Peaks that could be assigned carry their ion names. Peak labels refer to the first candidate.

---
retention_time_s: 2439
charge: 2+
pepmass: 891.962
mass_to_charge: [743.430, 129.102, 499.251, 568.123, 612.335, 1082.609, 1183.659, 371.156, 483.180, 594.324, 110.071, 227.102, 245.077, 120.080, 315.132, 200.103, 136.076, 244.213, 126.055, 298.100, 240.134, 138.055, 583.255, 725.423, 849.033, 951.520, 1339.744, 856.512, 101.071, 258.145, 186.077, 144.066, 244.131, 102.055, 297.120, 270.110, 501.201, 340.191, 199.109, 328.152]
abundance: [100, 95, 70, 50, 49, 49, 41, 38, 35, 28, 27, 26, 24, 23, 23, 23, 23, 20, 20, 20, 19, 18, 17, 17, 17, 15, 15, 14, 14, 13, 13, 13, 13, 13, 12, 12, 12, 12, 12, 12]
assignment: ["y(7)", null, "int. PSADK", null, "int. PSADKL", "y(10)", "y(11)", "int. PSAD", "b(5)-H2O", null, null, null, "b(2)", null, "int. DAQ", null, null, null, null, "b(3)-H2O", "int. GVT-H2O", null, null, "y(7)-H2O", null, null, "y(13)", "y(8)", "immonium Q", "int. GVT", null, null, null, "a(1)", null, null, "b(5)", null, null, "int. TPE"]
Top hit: EDAQGVTPEIPSADKLL [90%]
Modified residues: none
Calculated monoisotopic mass: 1781.9047 Da
Explained intensity: 54%
Bond coverage: 7 of 16
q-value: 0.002
From protein: Uncharacterized protein LOC103515738 isoform X1 (LOC103515738, A0A1S3DC18)
Location: 26-42
Organism: Diaphorina citri
Stretches of unproven order: E1-D2, A3-Q4, P8-E9, P11-L17

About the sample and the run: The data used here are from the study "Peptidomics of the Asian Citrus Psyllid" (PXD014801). Organism: Diaphorina citri. The study develops methods to extract endogenous peptides from the Asian citrus psyllid, the insect vector of the bacteria causing Huanglongbing, and describes its native peptidome with a focus on candidate neuropeptides. Phenol, chloroform/methanol and TCA/acetone extraction methods were compared. Undigested sample; no protease applied. Recorded on Orbitrap Fusion Lumos.